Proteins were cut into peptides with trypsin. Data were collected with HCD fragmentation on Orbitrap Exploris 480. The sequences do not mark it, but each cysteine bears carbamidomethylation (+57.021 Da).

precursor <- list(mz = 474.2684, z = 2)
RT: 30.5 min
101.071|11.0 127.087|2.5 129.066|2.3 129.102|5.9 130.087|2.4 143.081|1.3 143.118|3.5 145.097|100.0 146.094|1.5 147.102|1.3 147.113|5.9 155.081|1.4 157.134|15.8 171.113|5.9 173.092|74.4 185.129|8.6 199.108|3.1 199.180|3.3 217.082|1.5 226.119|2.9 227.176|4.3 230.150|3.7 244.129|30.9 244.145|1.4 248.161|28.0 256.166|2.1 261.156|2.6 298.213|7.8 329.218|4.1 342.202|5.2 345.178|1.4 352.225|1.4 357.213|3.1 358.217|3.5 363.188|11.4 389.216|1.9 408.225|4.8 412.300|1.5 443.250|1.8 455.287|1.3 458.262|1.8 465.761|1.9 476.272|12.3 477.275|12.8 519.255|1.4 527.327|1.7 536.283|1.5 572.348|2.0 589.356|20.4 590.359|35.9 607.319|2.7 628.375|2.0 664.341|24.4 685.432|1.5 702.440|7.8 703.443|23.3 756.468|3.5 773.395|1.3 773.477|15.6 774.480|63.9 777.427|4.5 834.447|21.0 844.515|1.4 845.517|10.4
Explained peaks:
147.113: y1
261.156: y3
408.225: y4
536.283: y5
607.319: y6
664.341: y7
777.427: y8
389.216: y8++
834.447: y9
171.113: b2
129.102: y1-H2O
130.087: y1-NH3
244.129: y3-NH3
519.255: y5-NH3
143.118: a2
465.761: p-NH3++
101.071: Q immonium
Likeliest peptide: IGIGAQFGGK
Confidence in the match: 99%
Next best: n/a
Theoretical neutral mass: 946.5236 Da; Share of listed intensity explained: 20%; Backbone bonds with an ion: 8 of 9; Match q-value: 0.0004; Measured neutral mass: 946.522 Da; Residues whose order the peaks leave open: none
Looks chimeric with: TAAILLDTK [z=2] - b2 173.092, y2 248.161, b4 357.213, y3 363.188, y4 476.272, y5 589.356, y6 702.440, y7 773.477, y8 844.515